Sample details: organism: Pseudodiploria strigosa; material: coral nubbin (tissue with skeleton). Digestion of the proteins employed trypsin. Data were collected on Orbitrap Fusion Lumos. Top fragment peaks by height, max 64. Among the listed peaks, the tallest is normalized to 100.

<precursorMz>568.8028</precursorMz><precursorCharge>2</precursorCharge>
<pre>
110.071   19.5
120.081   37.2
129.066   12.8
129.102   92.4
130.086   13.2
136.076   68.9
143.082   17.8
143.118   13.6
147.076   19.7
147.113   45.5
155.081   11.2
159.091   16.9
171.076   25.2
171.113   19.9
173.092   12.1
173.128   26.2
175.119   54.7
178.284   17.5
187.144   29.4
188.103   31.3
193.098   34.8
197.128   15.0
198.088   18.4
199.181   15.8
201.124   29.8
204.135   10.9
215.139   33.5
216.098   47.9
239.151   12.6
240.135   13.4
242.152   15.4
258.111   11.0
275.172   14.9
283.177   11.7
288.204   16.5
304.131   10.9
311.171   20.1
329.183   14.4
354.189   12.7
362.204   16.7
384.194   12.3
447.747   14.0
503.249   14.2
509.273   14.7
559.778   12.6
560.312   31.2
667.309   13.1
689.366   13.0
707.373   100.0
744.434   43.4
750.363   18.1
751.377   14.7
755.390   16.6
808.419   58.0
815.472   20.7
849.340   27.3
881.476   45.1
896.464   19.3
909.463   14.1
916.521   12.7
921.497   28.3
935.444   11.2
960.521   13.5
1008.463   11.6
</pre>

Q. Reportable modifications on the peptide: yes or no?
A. No.

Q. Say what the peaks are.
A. imm. F (120.08); y1-18 (129.10); y1-17 (130.09); y1 (147.11); a2 (188.10); b2-18 (198.09); y2 (204.14); b2 (216.10); y3 (275.17); b3-18 (311.17); b3 (329.18); y7^2 (354.19); y4 (362.20); y5 (509.27); y7-18 (689.37); y7 (707.37); y8 (808.42); y9 (921.50)

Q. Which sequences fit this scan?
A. NTLTPTFSAGK
Confidence: 99%

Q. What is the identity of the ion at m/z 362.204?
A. Ion: y4. m/z: 362.204. Corresponds to the last 4 residues (SAGK), charge 1+.

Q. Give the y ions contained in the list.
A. y1, y2, y3, y4, y5, y7, y8 and y9.

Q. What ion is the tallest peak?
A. m/z 707.373 is due to y7, that is, the last 7 residues (PTFSAGK), charge 1+.